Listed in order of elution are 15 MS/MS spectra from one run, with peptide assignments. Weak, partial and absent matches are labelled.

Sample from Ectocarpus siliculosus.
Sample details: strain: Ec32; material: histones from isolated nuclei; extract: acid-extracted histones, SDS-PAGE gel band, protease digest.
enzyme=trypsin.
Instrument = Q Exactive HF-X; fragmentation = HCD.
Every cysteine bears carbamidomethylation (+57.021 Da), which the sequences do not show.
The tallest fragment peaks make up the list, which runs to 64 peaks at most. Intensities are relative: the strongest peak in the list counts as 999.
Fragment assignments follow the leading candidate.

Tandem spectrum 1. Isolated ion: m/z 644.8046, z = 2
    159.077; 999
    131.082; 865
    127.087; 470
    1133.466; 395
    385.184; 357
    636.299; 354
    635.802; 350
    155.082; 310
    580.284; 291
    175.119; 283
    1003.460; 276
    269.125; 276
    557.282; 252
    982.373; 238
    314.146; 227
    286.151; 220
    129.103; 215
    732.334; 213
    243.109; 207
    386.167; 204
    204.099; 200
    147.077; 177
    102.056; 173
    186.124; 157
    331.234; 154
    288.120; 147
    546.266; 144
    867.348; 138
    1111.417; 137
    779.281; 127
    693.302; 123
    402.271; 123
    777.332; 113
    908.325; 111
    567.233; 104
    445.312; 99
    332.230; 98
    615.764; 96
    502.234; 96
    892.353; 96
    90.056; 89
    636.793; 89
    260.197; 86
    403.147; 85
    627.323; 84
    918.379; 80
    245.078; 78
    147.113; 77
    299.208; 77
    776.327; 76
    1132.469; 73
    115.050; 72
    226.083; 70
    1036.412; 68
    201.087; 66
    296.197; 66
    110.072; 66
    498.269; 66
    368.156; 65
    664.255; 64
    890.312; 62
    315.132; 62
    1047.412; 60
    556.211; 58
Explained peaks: y1 +R = 175.119; y5 = 557.282; y9 = 1003.460; y9++ = 502.234; y10++ +R = 580.284; b2 +ER = 286.151; b6 = 732.334; b2-NH3 = 269.125; a1 = 102.056; prec-H2O++ = 635.802; immonium H = 110.072; prec-H2O++ 13C = 636.299
Peptide: ERPAYDTHGSR
Posterior probability: 90%
Calculated mass: 1287.5956 Da
Precursor error: -0.7 ppm
Protein match: Coatomer subunit alpha (CPC23, D8LL95)

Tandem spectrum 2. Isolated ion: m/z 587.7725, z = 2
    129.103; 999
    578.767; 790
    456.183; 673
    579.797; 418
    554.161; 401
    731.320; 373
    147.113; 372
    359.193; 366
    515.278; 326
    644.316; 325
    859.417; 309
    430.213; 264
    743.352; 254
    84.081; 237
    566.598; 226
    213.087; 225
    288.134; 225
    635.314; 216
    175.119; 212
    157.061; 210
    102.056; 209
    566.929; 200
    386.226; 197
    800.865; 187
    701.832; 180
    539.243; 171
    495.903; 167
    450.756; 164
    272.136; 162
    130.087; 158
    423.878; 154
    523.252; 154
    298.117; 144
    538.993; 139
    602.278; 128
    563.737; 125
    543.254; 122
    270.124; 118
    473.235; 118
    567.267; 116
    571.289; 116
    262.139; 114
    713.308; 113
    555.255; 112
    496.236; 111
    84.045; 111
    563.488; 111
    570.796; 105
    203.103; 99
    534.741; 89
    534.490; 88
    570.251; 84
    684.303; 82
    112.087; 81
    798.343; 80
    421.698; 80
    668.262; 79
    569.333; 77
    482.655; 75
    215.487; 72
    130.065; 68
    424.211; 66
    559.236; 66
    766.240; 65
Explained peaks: y1 +K = 147.113; y2 +D = 262.139; y3 +P = 359.193; y4 +N = 473.235; y5 +E = 602.278; y6 +E = 731.320; y7 +K = 859.417; y7++ = 430.213; y8++ +W = 523.252; y1-H2O = 129.103; y1-NH3 = 130.087; y6-H2O = 713.308; y7-NH3++ = 421.698; b2-H2O = 298.117; b4-H2O = 555.255; b5-H2O = 684.303; b6-H2O = 798.343; a1 = 102.056; a2 = 288.134; prec-H2O++ = 578.767; immonium E-H2O = 84.045; immonium K-NH3 = 84.081
Peptide: EWKEENPDK
Posterior probability: 99%
Calculated mass: 1173.5302 Da
Precursor error: +0.2 ppm
Protein match: transketolase (Esi_0002_0327, D7FQF5)

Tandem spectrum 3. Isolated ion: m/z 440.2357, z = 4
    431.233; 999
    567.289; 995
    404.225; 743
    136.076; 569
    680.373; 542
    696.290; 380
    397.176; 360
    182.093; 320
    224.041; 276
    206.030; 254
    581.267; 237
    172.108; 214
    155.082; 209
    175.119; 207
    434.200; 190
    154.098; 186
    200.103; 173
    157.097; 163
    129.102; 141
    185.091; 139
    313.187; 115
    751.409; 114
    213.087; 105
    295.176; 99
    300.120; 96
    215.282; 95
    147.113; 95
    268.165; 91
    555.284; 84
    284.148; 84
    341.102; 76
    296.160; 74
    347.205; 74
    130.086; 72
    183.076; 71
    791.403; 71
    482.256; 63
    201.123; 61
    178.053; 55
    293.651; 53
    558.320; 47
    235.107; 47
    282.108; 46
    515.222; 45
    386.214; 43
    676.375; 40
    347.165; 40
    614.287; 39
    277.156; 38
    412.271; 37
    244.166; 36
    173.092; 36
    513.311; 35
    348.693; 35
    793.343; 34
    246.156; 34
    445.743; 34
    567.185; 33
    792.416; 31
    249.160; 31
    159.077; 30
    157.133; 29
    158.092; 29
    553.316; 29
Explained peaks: y1 +K = 147.113; y3 +HK = 412.271; y4 +T = 513.311; y5 +Y = 676.375; y6 +D = 791.403; y7++ +V = 445.743; y12+++ = 482.256; y1-H2O = 129.102; y1-NH3 = 130.086; b2-H2O = 183.076; b3-H2O = 296.160; b5-H2O = 553.316; b5-H2O++ = 277.156; a2 = 173.092; immonium Y = 136.076
Peptide: EAITRPAEVDYTHKK
Posterior probability: 90%
Calculated mass: 1756.9108 Da
Precursor error: +1.6 ppm
Protein match: Elongation factor G, mitochondrial (PEFG, D8LFY4)
Probably co-isolated: SPDFSGDR/2 at m/z 440.69, with y1 = 175.119; b2 = 185.091; b3 = 300.120; y3 = 347.165; y4 = 434.200; y5 = 581.267; y6 = 696.290; y7 = 793.343

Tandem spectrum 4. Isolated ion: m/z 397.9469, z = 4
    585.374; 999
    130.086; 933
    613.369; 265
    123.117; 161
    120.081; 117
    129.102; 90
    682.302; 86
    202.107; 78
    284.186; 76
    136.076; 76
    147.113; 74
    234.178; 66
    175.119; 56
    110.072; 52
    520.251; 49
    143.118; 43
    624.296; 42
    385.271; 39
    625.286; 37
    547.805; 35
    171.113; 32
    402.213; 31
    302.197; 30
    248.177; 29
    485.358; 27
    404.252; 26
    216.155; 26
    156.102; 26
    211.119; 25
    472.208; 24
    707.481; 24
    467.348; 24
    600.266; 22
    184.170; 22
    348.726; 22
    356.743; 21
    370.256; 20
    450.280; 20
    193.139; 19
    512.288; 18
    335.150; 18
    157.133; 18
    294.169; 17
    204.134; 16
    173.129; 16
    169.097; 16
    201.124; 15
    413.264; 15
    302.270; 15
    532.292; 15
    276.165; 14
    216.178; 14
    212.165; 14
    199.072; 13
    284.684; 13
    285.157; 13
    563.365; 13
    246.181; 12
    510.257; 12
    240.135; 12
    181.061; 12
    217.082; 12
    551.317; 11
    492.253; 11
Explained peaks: y1 +R = 175.119; y2 +C = 335.150; y3 +H = 472.208; y4 +Q = 600.266; b4 = 520.251; b2-NH3 = 211.119; a4 = 492.253; immonium H = 110.072; immonium Y = 136.076
Peptide: ARYELNEIQHCR
Posterior probability: 90%
Calculated mass: 1587.7576 Da
Precursor error: +0.6 ppm
Protein match: Light harvesting complex protein (LHCP49, D7G3A4)

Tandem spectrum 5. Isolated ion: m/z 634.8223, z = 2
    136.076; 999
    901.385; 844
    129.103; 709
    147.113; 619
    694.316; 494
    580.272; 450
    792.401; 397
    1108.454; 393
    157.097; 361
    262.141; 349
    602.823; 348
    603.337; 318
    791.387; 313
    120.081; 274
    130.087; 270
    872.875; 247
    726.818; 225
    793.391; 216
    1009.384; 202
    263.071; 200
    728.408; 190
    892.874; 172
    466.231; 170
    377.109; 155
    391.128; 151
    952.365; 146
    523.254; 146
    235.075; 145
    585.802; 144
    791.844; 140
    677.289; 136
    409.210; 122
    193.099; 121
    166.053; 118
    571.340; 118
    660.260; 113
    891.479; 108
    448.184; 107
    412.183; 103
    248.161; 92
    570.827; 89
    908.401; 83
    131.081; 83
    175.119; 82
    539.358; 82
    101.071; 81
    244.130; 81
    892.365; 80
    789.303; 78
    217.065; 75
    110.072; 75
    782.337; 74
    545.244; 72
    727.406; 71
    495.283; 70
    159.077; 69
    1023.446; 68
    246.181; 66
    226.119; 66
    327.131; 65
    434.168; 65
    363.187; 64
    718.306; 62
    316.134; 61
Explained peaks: y1 +K = 147.113; y2 +V = 246.181; b2 +M(ox)D = 263.071; b3 +Q = 391.128; y1-H2O = 129.103; y1-NH3 = 130.087; y5-CH4SO = 539.358; y8-NH3++ = 495.283; b3-CH4SO = 327.131; b7-H2O = 892.365; a2 = 235.075; prec-CH4SO++ = 602.823; immonium Q = 101.071; immonium F = 120.081
Peptide: M(ox)DQFKPM(ox)LVK
Posterior probability: 90%
Calculated mass: 1267.6305 Da
Precursor error: -0.3 ppm
Protein match: Globin domain-containing protein (Esi_0341_0029, D7FYD1)

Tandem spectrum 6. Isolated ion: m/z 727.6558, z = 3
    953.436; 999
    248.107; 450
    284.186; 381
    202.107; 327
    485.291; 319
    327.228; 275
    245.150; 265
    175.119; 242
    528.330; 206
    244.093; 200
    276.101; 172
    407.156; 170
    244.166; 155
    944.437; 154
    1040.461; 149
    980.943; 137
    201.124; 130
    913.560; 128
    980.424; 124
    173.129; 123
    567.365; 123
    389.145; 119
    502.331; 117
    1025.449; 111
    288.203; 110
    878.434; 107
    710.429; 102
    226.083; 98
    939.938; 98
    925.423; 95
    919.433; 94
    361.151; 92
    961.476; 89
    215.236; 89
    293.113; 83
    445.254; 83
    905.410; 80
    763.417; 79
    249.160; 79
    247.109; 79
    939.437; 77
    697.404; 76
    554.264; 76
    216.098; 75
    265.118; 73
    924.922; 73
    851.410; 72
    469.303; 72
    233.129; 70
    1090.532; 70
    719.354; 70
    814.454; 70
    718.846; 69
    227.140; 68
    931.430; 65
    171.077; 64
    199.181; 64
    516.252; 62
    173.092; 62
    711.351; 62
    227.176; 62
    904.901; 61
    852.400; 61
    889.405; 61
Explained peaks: y1 +R = 175.119; y2 +L = 288.203; y4 +TL = 502.331; y6 +NM(ox) = 763.417; y7 +D = 878.434; b2 +EN = 244.093; b3 +Y = 407.156; y8-CH4SO = 961.476; b2-H2O = 226.083; b3-H2O = 389.145; a2 = 216.098
Peptide: ENYIYESQEM(ox)DNM(ox)TLLR
Posterior probability: 90%
Calculated mass: 2179.9402 Da
Precursor error: +2.5 ppm
Protein match: Protein kinase domain-containing protein (Esi_0133_0031, D7FJD6)

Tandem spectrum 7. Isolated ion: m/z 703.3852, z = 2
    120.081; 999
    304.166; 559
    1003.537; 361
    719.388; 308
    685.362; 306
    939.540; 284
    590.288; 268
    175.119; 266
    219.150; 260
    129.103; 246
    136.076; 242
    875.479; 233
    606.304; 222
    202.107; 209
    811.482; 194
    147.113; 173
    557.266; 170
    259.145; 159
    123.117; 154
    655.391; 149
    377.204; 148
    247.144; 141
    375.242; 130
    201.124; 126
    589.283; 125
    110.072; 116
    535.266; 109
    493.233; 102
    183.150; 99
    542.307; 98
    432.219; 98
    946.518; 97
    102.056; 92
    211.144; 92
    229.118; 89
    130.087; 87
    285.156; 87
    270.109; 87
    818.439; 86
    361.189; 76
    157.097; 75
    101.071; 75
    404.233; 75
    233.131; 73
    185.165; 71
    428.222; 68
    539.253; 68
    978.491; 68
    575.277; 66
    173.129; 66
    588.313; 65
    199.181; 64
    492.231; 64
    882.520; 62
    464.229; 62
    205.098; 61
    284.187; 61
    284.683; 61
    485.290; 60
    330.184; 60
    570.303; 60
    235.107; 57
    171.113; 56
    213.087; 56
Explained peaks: y1 +R = 175.119; y4 +AM(ox)A = 464.229; y5 +A = 535.266; y6 +A = 606.304; y7 +I = 719.388; y9 +GV = 875.479; y10 +A = 946.518; y11 +G = 1003.537; b2 +VG = 157.097; b3 +F = 304.166; b7 = 588.313; y6-CH4SO = 542.307; y6-NH3 = 589.283; y7-CH4SO = 655.391; y9-CH4SO = 811.482; y10-CH4SO = 882.520; y11-CH4SO = 939.540; b7-H2O = 570.303; a2 = 129.103; int GF = 205.098; int FV-CO = 219.150; int FV = 247.144; int VGAG = 285.156; int GFVG = 361.189; immonium F = 120.081
Peptide: VGFVGAGVIAAAM(ox)AR
Posterior probability: 99%
Calculated mass: 1404.7548 Da
Precursor error: +0.8 ppm
Protein match: Ornithine cyclodeaminase (OCD, D8LRH6)

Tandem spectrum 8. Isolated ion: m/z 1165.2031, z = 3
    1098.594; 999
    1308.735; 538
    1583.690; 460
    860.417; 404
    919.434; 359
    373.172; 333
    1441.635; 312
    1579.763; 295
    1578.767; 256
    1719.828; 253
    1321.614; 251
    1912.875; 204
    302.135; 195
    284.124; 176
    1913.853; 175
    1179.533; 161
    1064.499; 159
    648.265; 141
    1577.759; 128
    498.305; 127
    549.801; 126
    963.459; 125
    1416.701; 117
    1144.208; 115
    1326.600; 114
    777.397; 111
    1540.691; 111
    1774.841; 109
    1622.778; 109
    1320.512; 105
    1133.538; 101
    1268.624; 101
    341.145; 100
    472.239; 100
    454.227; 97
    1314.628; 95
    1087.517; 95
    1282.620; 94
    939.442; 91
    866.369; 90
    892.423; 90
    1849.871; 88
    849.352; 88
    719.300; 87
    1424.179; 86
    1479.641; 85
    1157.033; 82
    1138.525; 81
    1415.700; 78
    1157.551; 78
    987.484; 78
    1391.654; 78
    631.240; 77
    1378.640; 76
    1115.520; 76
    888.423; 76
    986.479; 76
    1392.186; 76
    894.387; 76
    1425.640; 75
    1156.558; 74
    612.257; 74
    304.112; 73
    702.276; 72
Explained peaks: y4 = 498.305; y9 = 1098.594; y9++ = 549.801; y11 +PI = 1308.735; y22++ = 1314.628; b3 +SSE = 304.112; b6 +MNV = 648.265; b7 +A = 719.300; b8 +F = 866.369; y22-CH4SO++ = 1282.620; b6-NH3 = 631.240; b7-NH3 = 702.276; b8-NH3 = 849.352
Peptide: SSEMNVAFPKPDSDEQM(ox)EM(ox)PIPEQFVHTIK
Posterior probability: 60%

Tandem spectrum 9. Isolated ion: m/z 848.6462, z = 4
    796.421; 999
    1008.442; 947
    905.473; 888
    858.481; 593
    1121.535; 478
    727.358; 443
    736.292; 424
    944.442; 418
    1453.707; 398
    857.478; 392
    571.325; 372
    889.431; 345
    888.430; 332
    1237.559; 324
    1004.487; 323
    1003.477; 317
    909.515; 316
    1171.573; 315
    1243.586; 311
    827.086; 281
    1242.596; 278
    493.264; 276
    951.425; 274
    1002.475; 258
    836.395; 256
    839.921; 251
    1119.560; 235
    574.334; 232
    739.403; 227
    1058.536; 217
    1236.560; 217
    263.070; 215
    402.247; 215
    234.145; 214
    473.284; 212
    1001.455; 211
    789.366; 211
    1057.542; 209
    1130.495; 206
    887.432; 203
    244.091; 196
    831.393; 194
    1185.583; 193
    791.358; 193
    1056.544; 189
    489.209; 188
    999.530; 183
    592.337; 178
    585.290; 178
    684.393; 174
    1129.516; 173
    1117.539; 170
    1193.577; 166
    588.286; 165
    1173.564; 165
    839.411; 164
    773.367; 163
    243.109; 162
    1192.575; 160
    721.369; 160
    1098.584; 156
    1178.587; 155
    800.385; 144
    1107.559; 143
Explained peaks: y5 = 493.264; y6 +V = 592.337; y7 +F = 739.403; y8 +G = 796.421; y9 +L = 909.515; y10 +M(ox) = 1056.544; y11 +D = 1171.573; y12 +A = 1242.596; y21++ = 1121.535; y6-H2O = 574.334; b5-H2O = 489.209; b6-H2O = 588.286; y10 13C = 1057.542; y10 13C2 = 1058.536
Peptide: GYNTAVTGDDGVERDTAINEAADM(ox)LGFVTSGTK
Posterior probability: 90%
Calculated mass: 3390.5522 Da
Precursor error: +1.0 ppm
Protein match: Profilin (PFN1, D8LT76)
Probably co-isolated: GM(ox)PTSLWVSTTQDLGDDM(ox)TANLR/3 at m/z 847.72, with y3 = 402.247; y4 = 473.284; y6 = 721.369; b7 = 789.366; y7 = 836.395; b8 = 888.430; y8 = 951.425; y9 = 1008.442; y11 = 1236.560

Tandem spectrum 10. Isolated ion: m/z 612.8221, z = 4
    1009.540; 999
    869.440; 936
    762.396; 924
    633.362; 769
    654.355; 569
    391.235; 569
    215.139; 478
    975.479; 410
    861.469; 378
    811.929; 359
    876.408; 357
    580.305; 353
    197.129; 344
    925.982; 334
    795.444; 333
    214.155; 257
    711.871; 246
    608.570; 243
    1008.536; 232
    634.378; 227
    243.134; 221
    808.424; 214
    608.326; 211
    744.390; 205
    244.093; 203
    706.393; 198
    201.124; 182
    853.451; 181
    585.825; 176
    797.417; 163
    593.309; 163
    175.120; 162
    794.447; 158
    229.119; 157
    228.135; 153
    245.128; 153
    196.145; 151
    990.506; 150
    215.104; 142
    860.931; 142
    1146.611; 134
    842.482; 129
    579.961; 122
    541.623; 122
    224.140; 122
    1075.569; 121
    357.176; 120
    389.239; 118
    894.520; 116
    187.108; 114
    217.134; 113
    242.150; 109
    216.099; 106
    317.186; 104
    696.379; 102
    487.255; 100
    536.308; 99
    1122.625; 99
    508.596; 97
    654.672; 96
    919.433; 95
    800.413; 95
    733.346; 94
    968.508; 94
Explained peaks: y1 +R = 175.120; y6 = 800.413; y9++ +TLR = 585.825; y10++ +H = 654.355; y11++ +D = 711.871; y12++ +T = 762.396; y12+++ = 508.596; y13++ +V = 811.929; y13+++ = 541.623; y14++ +D = 869.440; y14+++ = 579.961; y15++ +I = 925.982; y16++ +E = 990.506; b2 +QL = 242.150; y14-NH3++ = 860.931; b2-H2O = 224.140; b5-H2O = 580.305; b7-H2O = 808.424; b9-H2O = 1008.536; a2 = 214.155; prec-H2O++++ = 608.326; prec-NH3++++ = 608.570; int DV-CO = 187.108; int TL-H2O = 197.129; int VT = 201.124; int DV = 215.104; int TL = 215.139; int NE-CO = 216.099; int PF-CO = 217.134; int LN = 228.135; int ID = 229.119; int EI = 243.134; int NE = 244.093; int PF = 245.128; int LNE = 357.176
Peptide: QLLNEIDVTDHTLRPFYAFR
Posterior probability: 99%
Calculated mass: 2447.2597 Da
Precursor error: -0.2 ppm
Protein match: PhoD-like phosphatase metallophosphatase domain-containing protein (Esi_0009_0212, D8LTV9)

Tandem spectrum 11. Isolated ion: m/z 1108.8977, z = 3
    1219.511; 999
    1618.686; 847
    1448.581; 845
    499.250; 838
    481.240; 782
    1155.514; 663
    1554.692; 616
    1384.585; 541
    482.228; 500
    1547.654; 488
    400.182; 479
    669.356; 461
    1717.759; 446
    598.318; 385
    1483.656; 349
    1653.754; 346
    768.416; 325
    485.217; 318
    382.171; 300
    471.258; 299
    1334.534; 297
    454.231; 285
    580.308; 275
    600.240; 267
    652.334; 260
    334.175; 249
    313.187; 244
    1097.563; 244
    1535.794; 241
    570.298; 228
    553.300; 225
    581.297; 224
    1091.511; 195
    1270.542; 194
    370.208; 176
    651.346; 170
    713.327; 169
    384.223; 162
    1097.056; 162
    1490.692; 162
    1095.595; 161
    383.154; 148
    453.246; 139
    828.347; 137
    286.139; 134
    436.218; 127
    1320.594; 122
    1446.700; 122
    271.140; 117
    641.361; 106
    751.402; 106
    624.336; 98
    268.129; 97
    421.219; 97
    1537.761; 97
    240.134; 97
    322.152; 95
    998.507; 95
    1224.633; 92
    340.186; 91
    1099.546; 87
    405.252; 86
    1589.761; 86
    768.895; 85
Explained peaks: y10 = 1095.595; y11 +E = 1224.633; y14 +PVD = 1535.794; y19++ = 1097.056; y26++ = 1446.700; b3 +YGL = 334.175; b29++ = 1589.761; y19++ 13C = 1097.563
Peptide: YGLVNADQTGLPHIFYPVDEPHGIIQATMK
Posterior probability: 60%
Probably co-isolated: EGVNVVAVNDPFM(ox)DIDYM(ox)R/2 at m/z 1108.50, with b3 = 286.139; y2 = 322.152; b4 = 400.182; y3 = 485.217; b5 = 499.250; b6 = 598.318; y4 = 600.240; b7 = 669.356; y5 = 713.327; b8 = 768.416; y6 = 828.347; y9 = 1219.511; y10 = 1334.534; y11 = 1448.581; y13 = 1618.686

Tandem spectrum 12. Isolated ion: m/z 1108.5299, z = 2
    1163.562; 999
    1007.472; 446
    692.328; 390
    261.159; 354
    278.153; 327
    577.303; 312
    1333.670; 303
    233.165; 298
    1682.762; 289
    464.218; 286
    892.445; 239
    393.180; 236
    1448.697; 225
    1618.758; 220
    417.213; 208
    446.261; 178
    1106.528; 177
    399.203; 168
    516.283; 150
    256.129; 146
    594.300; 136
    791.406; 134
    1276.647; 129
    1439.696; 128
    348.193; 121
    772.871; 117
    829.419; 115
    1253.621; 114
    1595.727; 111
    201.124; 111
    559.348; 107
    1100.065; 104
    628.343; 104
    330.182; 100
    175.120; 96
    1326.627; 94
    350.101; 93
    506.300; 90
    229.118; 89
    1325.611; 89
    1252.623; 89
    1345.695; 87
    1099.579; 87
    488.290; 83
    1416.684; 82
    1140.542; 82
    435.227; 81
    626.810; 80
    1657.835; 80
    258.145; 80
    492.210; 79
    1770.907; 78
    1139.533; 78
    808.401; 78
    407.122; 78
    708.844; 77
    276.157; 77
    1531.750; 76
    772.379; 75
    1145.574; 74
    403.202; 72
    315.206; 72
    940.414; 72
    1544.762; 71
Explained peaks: y2 +MK = 278.153; y3 +D = 393.180; y4 +A = 464.218; y5 +L = 577.303; y6 +D = 692.328; y8 +TV = 892.445; y9 +D = 1007.472; y11 +GV = 1163.562; y12 +I = 1276.647; y13 +G = 1333.670; y14 +D = 1448.697; y15 +M(ox) = 1595.727; y16 +S = 1682.762; b2 +FL = 261.159; b3 +S = 348.193; b4 +S = 435.227; b9 = 940.414; y16-CH4SO = 1618.758; b3-H2O = 330.182; b4-H2O = 417.213; b5-H2O = 516.283; a2 = 233.165; int LS = 201.124; int DL = 229.118; int SM(ox)D = 350.101; int SM(ox)DG = 407.122
Peptide: FLSSVSM(ox)DGIGVDTVDLADMK
Posterior probability: 99%
Calculated mass: 2215.0388 Da
Precursor error: +2.9 ppm
Protein match: Adhesin-like protein (Esi_0238_0014, D7FSQ1)
Probably co-isolated: RGPPADVDTTELYQILGIEK/2 at m/z 1108.08, with y2 = 276.157; y4 = 446.261; y5 = 559.348; b6 = 594.300; b8 = 808.401; b11 = 1139.533; b12 = 1252.623

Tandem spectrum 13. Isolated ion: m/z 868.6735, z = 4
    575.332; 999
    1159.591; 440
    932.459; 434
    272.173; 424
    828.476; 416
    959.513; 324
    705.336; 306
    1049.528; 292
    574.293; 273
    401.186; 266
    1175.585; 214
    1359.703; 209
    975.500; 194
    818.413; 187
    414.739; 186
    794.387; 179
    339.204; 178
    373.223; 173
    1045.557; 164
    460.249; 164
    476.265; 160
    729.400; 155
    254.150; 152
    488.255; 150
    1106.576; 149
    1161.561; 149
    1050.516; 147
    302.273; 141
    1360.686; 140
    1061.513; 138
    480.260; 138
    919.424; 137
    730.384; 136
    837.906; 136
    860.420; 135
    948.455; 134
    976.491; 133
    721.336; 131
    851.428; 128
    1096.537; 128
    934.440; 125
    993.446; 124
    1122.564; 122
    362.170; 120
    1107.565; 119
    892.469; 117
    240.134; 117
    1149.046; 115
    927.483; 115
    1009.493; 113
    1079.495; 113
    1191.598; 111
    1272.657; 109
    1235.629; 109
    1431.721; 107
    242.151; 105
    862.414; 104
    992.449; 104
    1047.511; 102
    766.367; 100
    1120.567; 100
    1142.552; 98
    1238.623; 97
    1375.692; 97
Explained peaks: y2 +PR = 272.173; y3 +T = 373.223; y4 +S = 460.249; y5 +N = 574.293; y6 +M = 705.336; y7 +L = 818.413; y8 +N = 932.459; y9 +L = 1045.557; y10 +N = 1159.591; y11 +I = 1272.657; y12 +S = 1359.703; b5 = 476.265; b6 +V = 575.332; b8 +PG = 729.400; b9 +V = 828.476; b9++ = 414.739; b10 +M = 959.513; b10++ = 480.260; b11 +F = 1106.576; y10-NH3 = 1142.552; int PAA = 240.134; int AAV = 242.151; int VPG = 254.150; int VPAA = 339.204
Peptide: HVPAAVPGVMFLSGGM(ox)SEEEASINLNLMNSTPR
Posterior probability: 95%
Calculated mass: 3470.6632 Da
Precursor error: +0.5 ppm
Protein match: Fructose-bisphosphate aldolase (FBA1, D7FNZ9)

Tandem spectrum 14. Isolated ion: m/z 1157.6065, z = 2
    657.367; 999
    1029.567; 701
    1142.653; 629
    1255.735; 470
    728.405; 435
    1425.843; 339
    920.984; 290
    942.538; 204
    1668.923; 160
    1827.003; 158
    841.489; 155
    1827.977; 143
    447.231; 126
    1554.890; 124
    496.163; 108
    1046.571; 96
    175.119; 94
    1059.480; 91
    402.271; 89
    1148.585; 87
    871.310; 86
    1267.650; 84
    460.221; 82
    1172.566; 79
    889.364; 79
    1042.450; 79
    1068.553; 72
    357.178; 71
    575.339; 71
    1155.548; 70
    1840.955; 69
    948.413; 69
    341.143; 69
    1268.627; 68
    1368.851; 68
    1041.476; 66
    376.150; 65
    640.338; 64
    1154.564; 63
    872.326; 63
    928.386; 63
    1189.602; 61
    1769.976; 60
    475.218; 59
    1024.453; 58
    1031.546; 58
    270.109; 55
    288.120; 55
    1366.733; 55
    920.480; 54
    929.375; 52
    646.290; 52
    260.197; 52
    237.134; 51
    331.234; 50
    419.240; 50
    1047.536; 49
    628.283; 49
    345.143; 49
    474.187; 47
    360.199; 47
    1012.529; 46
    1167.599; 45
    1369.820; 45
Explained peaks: y1 +R = 175.119; y3 +NA = 360.199; y4 +S = 447.231; y6 +PL = 657.367; y7 +A = 728.405; y8 +L = 841.489; y9 +T = 942.538; y10 +S = 1029.567; y11 +I = 1142.653; y12 +I = 1255.735; y14 +GL = 1425.843; y15 +E = 1554.890; y16 +N = 1668.923; y17 +T = 1769.976; y18 +G = 1827.003; b7 = 646.290; b9 +NE = 889.364; b11 +GL = 1059.480; b12 +I = 1172.566; y6-NH3 = 640.338; b7-H2O = 628.283; b10-H2O = 928.386; b10-NH3 = 929.375; b11-H2O = 1041.476; b11-NH3 = 1042.450; b12-H2O = 1154.564; b12-NH3 = 1155.548; b13-H2O = 1267.650; b13-NH3 = 1268.627; int TNE = 345.143
Peptide: AMDGLGTNEGLIISTLAPLSNAR
Posterior probability: 99%
Calculated mass: 2313.1998 Da
Precursor error: -0.6 ppm
Protein match: Annexin (Esi_0133_0048, D7FJE4)

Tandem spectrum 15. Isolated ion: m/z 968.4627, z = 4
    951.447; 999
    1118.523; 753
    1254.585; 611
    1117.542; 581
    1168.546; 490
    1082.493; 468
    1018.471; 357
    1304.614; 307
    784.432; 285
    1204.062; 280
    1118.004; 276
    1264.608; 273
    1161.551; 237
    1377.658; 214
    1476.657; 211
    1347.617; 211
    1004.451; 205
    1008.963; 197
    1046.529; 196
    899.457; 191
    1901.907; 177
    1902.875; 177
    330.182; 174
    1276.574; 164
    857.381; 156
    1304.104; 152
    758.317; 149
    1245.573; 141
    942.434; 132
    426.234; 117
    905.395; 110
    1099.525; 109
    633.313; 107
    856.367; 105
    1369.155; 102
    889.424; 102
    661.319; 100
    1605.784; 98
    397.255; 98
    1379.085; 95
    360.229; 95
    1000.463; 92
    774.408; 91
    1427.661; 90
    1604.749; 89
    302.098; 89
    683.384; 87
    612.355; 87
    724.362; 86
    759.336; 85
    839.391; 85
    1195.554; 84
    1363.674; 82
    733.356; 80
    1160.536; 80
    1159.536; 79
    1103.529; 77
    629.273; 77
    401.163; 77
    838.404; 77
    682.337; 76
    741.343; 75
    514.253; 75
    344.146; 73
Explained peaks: y3 +HLK = 397.255; y5 +NT = 612.355; y6 +A = 683.384; y7 +T = 784.432; y8 +D = 899.457; y9 +F = 1046.529; y10 +D = 1161.551; y11 +D = 1276.574; y12 +A = 1347.617; y13 +E = 1476.657; y14 +K = 1604.749; y15++ +A = 838.404; y17 +PE = 1901.907; y17++ = 951.447; y18++ +D = 1008.963; y19++ +F = 1082.493; y20++ +A = 1118.004; y21++ +T = 1168.546; y22++ +A = 1204.062; y23++ +T = 1254.585; y24++ +V = 1304.104; y25++ +F = 1377.658; y29++ = 1605.784; b3 +FLV = 360.229; b6 +GDE = 661.319; b7 +I = 774.408; b8 +D = 889.424; b9 +E = 1018.471; b10 +V = 1117.542; b11 +F = 1264.608; b12 +V = 1363.674; y17-H2O++ = 942.434; y21-H2O++ = 1159.536; y22-NH3++ = 1195.554; y23-H2O++ = 1245.573; y25-NH3++ = 1369.155; b9-H2O = 1000.463; b10-H2O = 1099.525; int GDE = 302.098; int DEV = 344.146; int VGDE = 401.163; int PEAK = 426.234; y24++ 13C = 1304.614
Peptide: FLVGDEIDEVFVTATAFDPEAKEADDFDTANTHLK
Posterior probability: 99%
Calculated mass: 3869.8160 Da
Precursor error: +1.5 ppm
Protein match: Inositol 2-dehydrogenase (Esi_0249_0030, D7FTB5)